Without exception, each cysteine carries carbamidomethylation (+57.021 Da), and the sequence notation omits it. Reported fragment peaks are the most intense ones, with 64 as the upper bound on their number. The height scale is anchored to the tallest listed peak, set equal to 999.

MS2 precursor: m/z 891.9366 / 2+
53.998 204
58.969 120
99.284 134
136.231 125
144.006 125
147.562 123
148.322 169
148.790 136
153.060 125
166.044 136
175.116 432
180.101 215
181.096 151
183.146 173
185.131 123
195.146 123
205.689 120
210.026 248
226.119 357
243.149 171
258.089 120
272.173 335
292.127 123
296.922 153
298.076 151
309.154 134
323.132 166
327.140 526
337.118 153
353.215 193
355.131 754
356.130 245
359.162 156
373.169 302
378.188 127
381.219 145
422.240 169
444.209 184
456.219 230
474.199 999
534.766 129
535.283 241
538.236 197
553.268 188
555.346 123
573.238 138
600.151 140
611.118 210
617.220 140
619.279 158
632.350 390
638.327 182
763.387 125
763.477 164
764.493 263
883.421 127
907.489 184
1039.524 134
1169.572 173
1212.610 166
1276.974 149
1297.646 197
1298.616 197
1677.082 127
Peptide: M(ox)PQLQDFQFFNVPR
ID confidence: 90%
Alternatives: none
Chemical formula: C82H119N21O22S
Error: +1.5 ppm
Bond coverage: 6 of 13
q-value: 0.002
Source protein: Chromatin-remodelling complex ATPase ISWI2 (CHLRE_12g508150v5, Q4JLR9)
Position in protein: 768-781
Species: Chlamydomonas reinhardtii
Residues whose order the peaks leave open: M1-L4, D6-F7, Q8-F9, F10-V12
What each peak is:
53.998 204 n/a
58.969 120 n/a
99.284 134 n/a
136.231 125 n/a
144.006 125 n/a
147.562 123 n/a
148.322 169 n/a
148.790 136 n/a
153.060 125 n/a
166.044 136 n/a
175.116 432 y1
180.101 215 n/a
181.096 151 b2-CH4SO
183.146 173 n/a
185.131 123 n/a
195.146 123 n/a
205.689 120 n/a
210.026 248 n/a
226.119 357 n/a
243.149 171 n/a
258.089 120 n/a
272.173 335 y2
292.127 123 n/a
296.922 153 n/a
298.076 151 n/a
309.154 134 b3-CH4SO
323.132 166 n/a
327.140 526 n/a
337.118 153 n/a
353.215 193 n/a
355.131 754 n/a
356.130 245 b3-NH3
359.162 156 n/a
373.169 302 n/a
378.188 127 n/a
381.219 145 n/a
422.240 169 b4-CH4SO
444.209 184 n/a
456.219 230 n/a
474.199 999 n/a
534.766 129 n/a
535.283 241 n/a
538.236 197 n/a
553.268 188 n/a
555.346 123 n/a
573.238 138 n/a
600.151 140 n/a
611.118 210 n/a
617.220 140 n/a
619.279 158 n/a
632.350 390 y5
638.327 182 n/a
763.387 125 n/a
763.477 164 n/a
764.493 263 n/a
883.421 127 precursor-NH3^2
907.489 184 y7
1039.524 134 n/a
1169.572 173 y9
1212.610 166 n/a
1276.974 149 n/a
1297.646 197 y10
1298.616 197 n/a
1677.082 127 n/a

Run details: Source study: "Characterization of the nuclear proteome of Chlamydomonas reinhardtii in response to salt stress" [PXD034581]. The material is from Chlamydomonas reinhardtii. The sample: strain: CC-503 cw92 mt+; material: cells; extract: nuclear proteins; medium: TAP medium; time: 24 h. The peptides come from proteins digested with trypsin. Measured on maXis.